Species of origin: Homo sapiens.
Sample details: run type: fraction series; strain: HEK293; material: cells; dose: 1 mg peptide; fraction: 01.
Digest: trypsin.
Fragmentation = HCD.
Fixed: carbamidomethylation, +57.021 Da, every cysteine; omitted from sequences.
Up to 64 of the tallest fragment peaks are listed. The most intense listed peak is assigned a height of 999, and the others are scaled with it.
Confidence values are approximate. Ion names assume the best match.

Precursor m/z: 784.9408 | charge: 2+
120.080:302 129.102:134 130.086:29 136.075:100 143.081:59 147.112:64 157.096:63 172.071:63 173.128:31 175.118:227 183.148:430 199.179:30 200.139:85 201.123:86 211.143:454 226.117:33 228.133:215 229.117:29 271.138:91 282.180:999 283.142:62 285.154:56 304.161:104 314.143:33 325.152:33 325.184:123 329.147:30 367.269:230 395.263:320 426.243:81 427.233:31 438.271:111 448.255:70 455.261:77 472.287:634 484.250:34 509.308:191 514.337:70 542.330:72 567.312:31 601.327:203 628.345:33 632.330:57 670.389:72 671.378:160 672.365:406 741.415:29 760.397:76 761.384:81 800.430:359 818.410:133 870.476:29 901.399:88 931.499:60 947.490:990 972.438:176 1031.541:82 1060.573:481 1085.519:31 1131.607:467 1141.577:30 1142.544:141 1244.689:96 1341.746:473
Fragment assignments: [(175.118, "y1"), (472.287, "y4"), (601.327, "y5"), (672.365, "y6"), (800.430, "y7"), (947.490, "y8"), (1060.573, "y9"), (1131.607, "y10"), (1244.689, "y11"), (1341.746, "y12"), (671.378, "y12²⁺"), (228.133, "b2"), (325.184, "b3"), (438.271, "b4"), (509.308, "b5"), (455.261, "y4-NH3"), (200.139, "a2"), (173.128, "internal TV-CO"), (183.148, "internal IP-CO"), (201.123, "internal TV"), (211.143, "internal IP"), (282.180, "internal PLA"), (329.147, "internal QAE"), (395.263, "internal IPLA"), (542.330, "internal PLAIF"), (670.389, "internal PLAIFQ"), (120.080, "Imm-F")]
Candidate peptides:
1. [Carbamyl]-AIPLAIFQAEPTVR (0.99)
Elemental formula: C72H117N19O20
Calculated monoisotopic mass: 1567.8722 Da
Precursor mass error: -3.3 ppm
Matched intensity: 76%
Measured neutral mass: 1567.867 Da